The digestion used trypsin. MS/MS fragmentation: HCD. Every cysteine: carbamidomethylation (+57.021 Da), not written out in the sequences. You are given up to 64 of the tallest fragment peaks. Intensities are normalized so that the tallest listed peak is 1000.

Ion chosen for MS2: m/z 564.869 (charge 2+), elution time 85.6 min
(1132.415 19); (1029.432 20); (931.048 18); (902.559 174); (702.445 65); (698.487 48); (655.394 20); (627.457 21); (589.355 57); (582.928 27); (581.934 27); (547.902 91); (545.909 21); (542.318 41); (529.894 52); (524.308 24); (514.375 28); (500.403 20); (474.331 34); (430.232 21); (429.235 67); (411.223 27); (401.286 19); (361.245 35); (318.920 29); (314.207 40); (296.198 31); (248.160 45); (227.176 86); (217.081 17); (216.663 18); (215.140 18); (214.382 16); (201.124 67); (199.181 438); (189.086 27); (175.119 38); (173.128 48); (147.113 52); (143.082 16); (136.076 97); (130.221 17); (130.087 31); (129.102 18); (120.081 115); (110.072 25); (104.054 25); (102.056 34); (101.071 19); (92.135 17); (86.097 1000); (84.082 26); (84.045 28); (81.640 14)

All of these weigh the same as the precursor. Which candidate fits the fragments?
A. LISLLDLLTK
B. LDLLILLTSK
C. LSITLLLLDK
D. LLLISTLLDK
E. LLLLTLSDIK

It is A, LISLLDLLTK. The counts of b and y ions that match are 10 for A, 1 for B, 3 for C, 4 for D and 3 for E.

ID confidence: secure, 99%
Peak assignments: immonium K-17 84.082, immonium L/I 86.097, y1-18 129.102, y1-17 130.087, y1 147.113, internal-IS-28 173.128, a2 199.181, internal-IS 201.124, internal-LT 215.140, b2 227.176, y2 248.160, b3-18 296.198, b3 314.207, y3 361.245, internal-SLLD 429.235, y4 474.331, y5 589.355, b6 655.394, y6 702.445, y8 902.559